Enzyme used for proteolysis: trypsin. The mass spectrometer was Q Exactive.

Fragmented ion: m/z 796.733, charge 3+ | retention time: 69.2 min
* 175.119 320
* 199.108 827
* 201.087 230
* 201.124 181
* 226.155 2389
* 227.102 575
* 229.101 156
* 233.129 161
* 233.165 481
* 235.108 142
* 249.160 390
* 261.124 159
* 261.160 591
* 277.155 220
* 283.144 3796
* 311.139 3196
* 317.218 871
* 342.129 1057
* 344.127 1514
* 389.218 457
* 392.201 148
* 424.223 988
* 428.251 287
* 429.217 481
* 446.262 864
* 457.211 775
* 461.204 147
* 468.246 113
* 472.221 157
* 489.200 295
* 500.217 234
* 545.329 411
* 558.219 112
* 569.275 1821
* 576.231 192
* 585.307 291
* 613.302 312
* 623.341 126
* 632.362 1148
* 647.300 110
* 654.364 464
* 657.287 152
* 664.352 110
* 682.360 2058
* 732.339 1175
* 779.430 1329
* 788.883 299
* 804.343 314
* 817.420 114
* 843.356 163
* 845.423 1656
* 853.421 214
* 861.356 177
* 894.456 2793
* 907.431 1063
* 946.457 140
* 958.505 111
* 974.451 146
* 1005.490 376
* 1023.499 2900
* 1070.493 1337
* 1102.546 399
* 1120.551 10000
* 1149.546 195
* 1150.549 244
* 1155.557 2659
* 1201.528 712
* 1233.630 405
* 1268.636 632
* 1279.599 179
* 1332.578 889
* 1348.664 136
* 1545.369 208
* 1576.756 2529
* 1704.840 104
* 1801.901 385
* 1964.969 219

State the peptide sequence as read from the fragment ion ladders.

For precursor m/z 796.733 and charge 3+: neutral mass 2387.177 Da.

y-ion series, C-terminus onward, starting at 19.018 (water plus a proton):
y? 317.218: +298.200 = unidentified residues
y? 446.262: +129.044 = E
y? 545.329: +99.067 = V
y? 632.362: +87.033 = S
y? 779.430: +147.068 = F
y? 894.456: +115.026 = D
y? 1023.499: +129.043 = E
y? 1120.551: +97.052 = P
y? 1233.630: +113.079 = L/I
y? 1348.664: +115.034 = D
y? 1576.756: +228.092 = perhaps D + L/I, or E + V, or M + P, or N + N (order unknown)
y? 1704.840: +128.084 = K
y? 1801.901: +97.061 = P
y? 1964.969: +163.068 = Y
From the last y ion to the intact peptide (MH+): 423.22 = unidentified residues

b ladder, starting at 1.007 for a proton, read from the N-terminus:
b2 311.139: +310.132 = perhaps F + Y (order unknown)
b3 424.223: +113.084 = L/I
b? 1155.557: +731.334 = unidentified residues
b? 1268.636: +113.079 = L/I

That gives {310.132}LYPK{228.092}DLPEDFSVE{298.200}; these steps do not settle the rest. Any L could be I.

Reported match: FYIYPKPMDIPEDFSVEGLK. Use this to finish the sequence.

310.132 Da is FY, whose residues add up to 310.132.
228.092 Da is PM, whose residues add up to 228.093.
298.200 Da is GLK, whose residues add up to 298.200.
Total: 2387.176 Da calculated, 2387.177 Da from the precursor.

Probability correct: 0.99
Fragment annotation: 199.108 is internal-PE-CO; 226.155 is internal-PK; 227.102 is internal-PE; 229.101 is internal-PM; 233.129 is internal-YP-CO; 235.108 is internal-FS; 249.160 is internal-YI-CO; 261.124 is internal-YP; 277.155 is internal-YI; 283.144 is a2; 311.139 is b2; 317.218 is y3; 342.129 is internal-PED; 344.127 is internal-PMD; 389.218 is internal-YPK; 424.223 is b3; 428.251 is y4-H2O; 446.262 is y4; 457.211 is internal-PMDI; 472.221 is internal-KPMD; 489.200 is internal-PEDF; 545.329 is y5; 569.275 is b4-H2O; 576.231 is internal-PEDFS; 632.362 is y6; 682.360 is internal-PKPMDI; 779.430 is y7; 788.883 is y14(2+); 894.456 is y8; 1005.490 is y9-H2O; 1023.499 is y9; 1102.546 is y10-H2O; 1120.551 is y10; 1155.557 is b9; 1233.630 is y11; 1268.636 is b10; 1348.664 is y12; 1576.756 is y14; 1704.840 is y15; 1801.901 is y16; 1964.969 is y17